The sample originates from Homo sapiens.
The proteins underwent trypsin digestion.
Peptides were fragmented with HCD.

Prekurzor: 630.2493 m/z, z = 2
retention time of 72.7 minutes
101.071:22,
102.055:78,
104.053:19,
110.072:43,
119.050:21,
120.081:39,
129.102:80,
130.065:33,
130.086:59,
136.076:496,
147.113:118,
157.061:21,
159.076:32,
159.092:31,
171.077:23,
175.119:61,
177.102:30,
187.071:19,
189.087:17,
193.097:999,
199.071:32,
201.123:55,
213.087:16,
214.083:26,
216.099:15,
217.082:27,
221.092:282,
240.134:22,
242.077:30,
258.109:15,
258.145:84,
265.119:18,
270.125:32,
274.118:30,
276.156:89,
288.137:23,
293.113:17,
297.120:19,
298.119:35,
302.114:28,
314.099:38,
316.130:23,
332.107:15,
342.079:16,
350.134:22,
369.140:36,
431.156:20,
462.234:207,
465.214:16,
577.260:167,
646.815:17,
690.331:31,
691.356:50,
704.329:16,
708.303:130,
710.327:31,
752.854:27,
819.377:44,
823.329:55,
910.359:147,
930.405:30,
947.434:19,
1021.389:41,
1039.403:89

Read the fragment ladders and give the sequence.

The precursor's neutral mass is 1258.484 Da, given m/z 630.2493 and charge 2+.

y fragments, read from the C-terminus, starting with one water and one proton (19.018):
y1 147.113: +128.095 = K
y2 276.156: +129.043 = E
y3 462.234: +186.078 = W
y4 577.260: +115.026 = a gap consistent with D
y5 708.303: +131.043 = M
y6 823.329: +115.026 = D
y7 910.359: +87.030 = S
y8 1039.403: +129.044 = E
From the final y ion to the whole peptide (MH+): 220.09 = a gap consistent with G + Y

b ladder as read from the N-terminus, with a proton (1.007) as the base:
b2 221.092: +220.085 = a gap consistent with G + Y
b3 350.134: +129.042 = E

From these steps alone: <220.085>ESDM<115.026>WEK.

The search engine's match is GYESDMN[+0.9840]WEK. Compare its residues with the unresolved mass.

220.085 Da is GY, whose residues add up to 220.085.
115.026 Da is N[+0.9840], whose residues add up to 115.027.
Peptide mass: 1258.481 Da (calculated).

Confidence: firm, 99%
Fragment ions:
mz,ion
102.06,immonium E
104.05,immonium M
129.10,y1-H2O+
130.09,y1-NH3+
136.08,immonium Y
147.11,y1+
159.09,immonium W
189.09,internal ES-CO
193.10,a2+
199.07,internal ES-H2O
217.08,internal ES
221.09,b2+
258.15,y2-H2O+
265.12,internal YE-CO
274.12,internal N[+0.9840]W-CO
276.16,y2+
293.11,internal YE
298.12,internal WE-H2O
302.11,internal N[+0.9840]W
314.10,internal ESD-H2O
316.13,internal WE
332.11,internal ESD
350.13,b3+
431.16,internal N[+0.9840]WE
462.23,y3+
577.26,y4+
708.30,y5+
823.33,y6+
910.36,y7+
1021.39,y8-H2O+
1039.40,y8+